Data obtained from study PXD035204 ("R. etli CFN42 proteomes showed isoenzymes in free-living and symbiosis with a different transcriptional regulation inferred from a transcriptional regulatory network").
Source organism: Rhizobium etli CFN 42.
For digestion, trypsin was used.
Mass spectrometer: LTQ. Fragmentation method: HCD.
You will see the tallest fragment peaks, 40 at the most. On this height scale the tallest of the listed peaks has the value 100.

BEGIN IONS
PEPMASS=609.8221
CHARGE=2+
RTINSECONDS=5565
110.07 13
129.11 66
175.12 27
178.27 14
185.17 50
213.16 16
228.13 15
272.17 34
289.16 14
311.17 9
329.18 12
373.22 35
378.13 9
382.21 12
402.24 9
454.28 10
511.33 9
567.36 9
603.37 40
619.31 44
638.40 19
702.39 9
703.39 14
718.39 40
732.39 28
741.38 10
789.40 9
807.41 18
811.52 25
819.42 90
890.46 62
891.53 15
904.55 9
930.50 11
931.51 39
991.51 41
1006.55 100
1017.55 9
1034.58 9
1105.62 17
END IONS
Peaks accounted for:
175.12: y(1)
619.31: y(5)
732.39: y(6)
819.42: y(7)
890.46: y(8)
991.51: y(9)
228.13: b(3)
329.18: b(4)
311.17: b(4)-18
382.21: b(5)-18
Candidate sequences:
* GGLTASLSEVER (0.99)
Mods: none
Calculated mass: 1217.6252 Da
Intensity explained: 33%
Protein match: Hypothetical conserved protein (RHE_CH02340, Q2K7R6)
Location: 1978-1989
Neutral mass: 1217.630 Da
Residues the ladder does not order: G1-L3, S8-E11